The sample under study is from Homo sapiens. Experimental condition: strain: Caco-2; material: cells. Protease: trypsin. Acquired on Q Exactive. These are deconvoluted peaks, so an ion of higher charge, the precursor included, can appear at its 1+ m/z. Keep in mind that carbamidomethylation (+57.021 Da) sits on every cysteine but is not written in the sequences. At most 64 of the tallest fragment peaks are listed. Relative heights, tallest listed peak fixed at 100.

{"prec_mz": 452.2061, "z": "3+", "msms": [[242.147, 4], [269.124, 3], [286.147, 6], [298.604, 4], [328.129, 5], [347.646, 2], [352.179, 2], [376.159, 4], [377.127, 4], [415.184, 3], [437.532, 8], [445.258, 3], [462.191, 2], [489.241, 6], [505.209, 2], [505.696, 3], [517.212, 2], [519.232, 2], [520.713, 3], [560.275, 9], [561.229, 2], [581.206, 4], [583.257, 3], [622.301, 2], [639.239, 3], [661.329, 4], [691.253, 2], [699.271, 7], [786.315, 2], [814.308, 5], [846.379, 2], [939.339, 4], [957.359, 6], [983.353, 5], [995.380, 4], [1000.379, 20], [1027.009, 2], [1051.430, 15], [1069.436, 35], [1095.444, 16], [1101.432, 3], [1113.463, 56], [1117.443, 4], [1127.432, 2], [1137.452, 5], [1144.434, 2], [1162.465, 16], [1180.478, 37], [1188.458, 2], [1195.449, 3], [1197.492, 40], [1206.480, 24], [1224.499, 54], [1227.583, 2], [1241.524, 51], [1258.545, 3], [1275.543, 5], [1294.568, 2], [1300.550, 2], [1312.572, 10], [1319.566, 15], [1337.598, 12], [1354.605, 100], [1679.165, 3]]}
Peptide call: LQIWDTAGQER and a calcium ion in place of two protons (+37.947 Da), position not fixed by the fragments
Reliability: 85%
Lower-ranked matches: none
Observed mass: 1353.596 Da
Fragment ions: y4 = 489.241 | y5 = 560.275 | y6 = 661.329 | y7 = 814.308 | y8 = 1000.379 | y9 = 1113.463 | y10 = 1241.524 | b2 = 242.147 | b10 = 1180.478 | y2-H2O = 286.147 | y8-NH3 = 983.353 | y9-H2O = 1095.444 | y10-NH3 = 1224.499 | b10-H2O = 1162.465 | parent = 1354.605 | internal-QIWD[Cation:Ca] = 581.206